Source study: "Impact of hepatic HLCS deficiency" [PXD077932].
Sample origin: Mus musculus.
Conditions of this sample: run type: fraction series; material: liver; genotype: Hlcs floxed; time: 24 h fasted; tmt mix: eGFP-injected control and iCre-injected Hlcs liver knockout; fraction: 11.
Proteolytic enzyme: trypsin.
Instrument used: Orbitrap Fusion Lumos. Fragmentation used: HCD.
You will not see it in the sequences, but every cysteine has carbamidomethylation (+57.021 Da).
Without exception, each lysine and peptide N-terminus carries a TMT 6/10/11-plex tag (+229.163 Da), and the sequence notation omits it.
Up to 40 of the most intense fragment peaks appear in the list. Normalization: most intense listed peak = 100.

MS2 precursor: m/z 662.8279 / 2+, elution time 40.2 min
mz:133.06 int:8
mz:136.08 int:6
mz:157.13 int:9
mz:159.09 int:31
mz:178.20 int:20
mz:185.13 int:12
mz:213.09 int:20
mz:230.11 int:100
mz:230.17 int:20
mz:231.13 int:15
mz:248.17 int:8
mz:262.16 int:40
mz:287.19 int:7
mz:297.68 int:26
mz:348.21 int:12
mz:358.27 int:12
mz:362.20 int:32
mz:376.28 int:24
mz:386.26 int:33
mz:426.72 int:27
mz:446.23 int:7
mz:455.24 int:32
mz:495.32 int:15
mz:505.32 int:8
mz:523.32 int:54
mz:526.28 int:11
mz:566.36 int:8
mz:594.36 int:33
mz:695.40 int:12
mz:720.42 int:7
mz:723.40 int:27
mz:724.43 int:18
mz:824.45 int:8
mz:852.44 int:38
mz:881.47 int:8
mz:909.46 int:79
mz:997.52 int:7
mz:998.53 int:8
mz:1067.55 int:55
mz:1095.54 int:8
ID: GVHAEEGWPN, near certain
Modifications: only the fixed ones; Formula: C56[13C]4H86N15[15N]O18; Calculated mass: 1323.6411 Da; Error: +0.1 ppm; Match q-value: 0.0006; Observed mass: 1323.641 Da; Order not shown by the fragments: none
Assignments: 230.11 = y2; 909.46 = b7; 1067.55 = a8; 523.32 = b3; 852.44 = b6; 386.26 = b2; 594.36 = b4; 455.24 = b7^2; 362.20 = b5^2; 159.09 = immonium W; 426.72 = b6^2; 723.40 = b5; 213.09 = y2-NH3; 230.17 = tag ion; 495.32 = a3; 695.40 = a5; 358.27 = a2; 824.45 = a6; 1095.54 = b8; 881.47 = a7; 566.36 = a4; 133.06 = y1; 287.19 = b1; 446.23 = b7-H2O^2